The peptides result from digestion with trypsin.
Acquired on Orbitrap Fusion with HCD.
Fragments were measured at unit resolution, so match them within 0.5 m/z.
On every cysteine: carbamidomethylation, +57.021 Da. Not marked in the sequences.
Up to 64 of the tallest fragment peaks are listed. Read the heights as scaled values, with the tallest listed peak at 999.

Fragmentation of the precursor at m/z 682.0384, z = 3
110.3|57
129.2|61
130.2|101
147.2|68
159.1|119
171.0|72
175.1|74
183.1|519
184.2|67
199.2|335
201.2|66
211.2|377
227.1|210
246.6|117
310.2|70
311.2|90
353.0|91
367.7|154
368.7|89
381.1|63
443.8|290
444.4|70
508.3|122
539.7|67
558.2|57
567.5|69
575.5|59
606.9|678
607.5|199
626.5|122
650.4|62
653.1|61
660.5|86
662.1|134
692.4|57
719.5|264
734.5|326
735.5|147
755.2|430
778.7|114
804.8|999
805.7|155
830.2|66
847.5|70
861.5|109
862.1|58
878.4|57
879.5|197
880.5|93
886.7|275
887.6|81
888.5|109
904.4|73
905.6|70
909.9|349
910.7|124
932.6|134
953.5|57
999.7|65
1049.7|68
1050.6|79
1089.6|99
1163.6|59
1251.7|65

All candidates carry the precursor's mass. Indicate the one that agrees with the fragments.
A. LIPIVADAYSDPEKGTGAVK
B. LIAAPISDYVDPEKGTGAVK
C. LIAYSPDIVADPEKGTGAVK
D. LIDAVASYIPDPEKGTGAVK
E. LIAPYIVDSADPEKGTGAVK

Which one? A, LIPIVADAYSDPEKGTGAVK.

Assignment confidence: high
Fragment annotation:
129.2: y1-H2O
130.2: y1-NH3
147.2: y1
199.2: a2
227.1: b2
443.8: y9++
606.9: y18+++
607.5: b6
626.5: y12++
653.1: y13-H2O++
660.5: y7
662.1: y13++
719.5: y14++
755.2: y15++
804.8: y16++
886.7: y9
887.6: y9 isotope
909.9: y18++
1251.7: y12